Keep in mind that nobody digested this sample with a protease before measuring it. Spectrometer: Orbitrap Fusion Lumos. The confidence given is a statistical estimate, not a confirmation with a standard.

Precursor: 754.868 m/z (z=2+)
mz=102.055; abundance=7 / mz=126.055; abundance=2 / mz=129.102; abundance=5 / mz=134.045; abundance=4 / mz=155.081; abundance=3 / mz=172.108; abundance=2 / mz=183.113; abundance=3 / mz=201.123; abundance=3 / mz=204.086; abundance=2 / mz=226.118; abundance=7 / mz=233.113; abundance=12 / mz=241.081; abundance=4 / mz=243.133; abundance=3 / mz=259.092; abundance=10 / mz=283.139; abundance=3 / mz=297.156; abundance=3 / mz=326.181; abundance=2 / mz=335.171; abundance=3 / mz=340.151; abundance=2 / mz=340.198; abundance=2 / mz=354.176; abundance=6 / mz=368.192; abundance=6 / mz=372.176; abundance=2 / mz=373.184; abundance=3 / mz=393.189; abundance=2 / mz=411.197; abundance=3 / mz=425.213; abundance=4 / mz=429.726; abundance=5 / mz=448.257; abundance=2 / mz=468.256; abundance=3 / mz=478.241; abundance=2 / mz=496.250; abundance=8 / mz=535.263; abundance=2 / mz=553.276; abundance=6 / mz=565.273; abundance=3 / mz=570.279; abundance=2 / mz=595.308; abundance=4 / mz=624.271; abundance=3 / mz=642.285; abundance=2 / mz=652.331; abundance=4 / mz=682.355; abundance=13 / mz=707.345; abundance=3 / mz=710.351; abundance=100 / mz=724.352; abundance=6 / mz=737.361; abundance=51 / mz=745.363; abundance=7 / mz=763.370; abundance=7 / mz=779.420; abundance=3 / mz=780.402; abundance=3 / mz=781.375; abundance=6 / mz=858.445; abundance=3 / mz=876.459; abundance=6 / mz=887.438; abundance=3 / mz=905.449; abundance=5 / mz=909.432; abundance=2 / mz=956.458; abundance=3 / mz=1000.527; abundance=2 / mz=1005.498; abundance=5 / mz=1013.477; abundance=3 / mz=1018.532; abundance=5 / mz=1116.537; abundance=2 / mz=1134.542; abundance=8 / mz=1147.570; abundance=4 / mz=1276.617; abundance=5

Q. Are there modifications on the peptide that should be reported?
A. Modifications to report: none.

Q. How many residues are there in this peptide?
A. Peptide length = 17 residues.

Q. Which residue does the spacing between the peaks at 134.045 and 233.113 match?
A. A gap of 99.068 fits valine (V), residue mass 99.068.

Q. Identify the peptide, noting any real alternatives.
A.
- AAPGAGAGPGPTIEEVD, probability 99%

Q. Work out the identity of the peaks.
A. 233.113 [y2] | 496.250 [b7] | 102.055 [Imm-E] | 226.118 [int APG] | 368.192 [b5] | 354.176 [int PGAGA] | 553.276 [b8] | 1276.617 [b15] | 905.449 [b12] | 1018.532 [b13] | 1147.570 [b14] | 134.045 [y1] | 425.213 [b6] | 595.308 [int PGPTIE] | 887.438 [b12-H2O] | 707.345 [b10] | 297.156 [b4] | 956.458 [y9] | 283.139 [int PGAG] | 411.197 [int PGAGAG] | 1013.477 [y10] | 468.256 [a7] | 535.263 [b8-H2O] | 372.176 [int IEE] | 1000.527 [b13-H2O] | 340.198 [a5] | 478.241 [b7-H2O] | 570.279 [int PTIEE]

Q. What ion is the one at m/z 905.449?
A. The peak at m/z 905.449 is the ion b12, which here means the first 12 residues (AAPGAGAGPGPT), charge 1+.

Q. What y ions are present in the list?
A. y1, y2, y9 and y10.

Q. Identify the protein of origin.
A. Heat shock 70 kDa protein cognate 4 (LOC103522980, A0A1S3DSA6), residues 313 to 329.